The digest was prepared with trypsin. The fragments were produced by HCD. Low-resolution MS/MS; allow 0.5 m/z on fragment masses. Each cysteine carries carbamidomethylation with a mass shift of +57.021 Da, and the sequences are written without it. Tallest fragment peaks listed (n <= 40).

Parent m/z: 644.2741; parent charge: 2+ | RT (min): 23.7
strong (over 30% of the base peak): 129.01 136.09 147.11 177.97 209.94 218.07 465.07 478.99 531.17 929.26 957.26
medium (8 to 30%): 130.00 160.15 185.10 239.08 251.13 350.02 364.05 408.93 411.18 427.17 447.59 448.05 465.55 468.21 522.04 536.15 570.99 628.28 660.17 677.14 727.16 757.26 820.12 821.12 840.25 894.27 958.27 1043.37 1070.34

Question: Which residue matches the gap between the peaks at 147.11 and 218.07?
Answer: The step is 70.96; alanine (A) has residue mass 71.04 and matches it.

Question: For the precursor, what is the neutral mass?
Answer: Multiplying (m/z − 1.00728) by 2 gives a neutral mass of 1286.534 Da.

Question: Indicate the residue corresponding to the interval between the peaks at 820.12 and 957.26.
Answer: That is a gap of 137.14, so it matches histidine (H) (residue mass 137.06).

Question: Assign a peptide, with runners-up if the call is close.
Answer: DDYHECHLAK, probability 0.99

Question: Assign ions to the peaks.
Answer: 136.09 -> immonium Y; 147.11 -> y1; 957.26 -> b7; 218.07 -> y2; 531.17 -> b4; 129.01 -> y1-H2O; 628.28 -> y5; 820.12 -> b6; 447.59 -> y7++; 757.26 -> y6; 894.27 -> y7; 821.12 -> b6 iso1; 1070.34 -> b8; 958.27 -> b7 iso1; 468.21 -> y4; 660.17 -> b5

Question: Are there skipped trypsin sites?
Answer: There are none.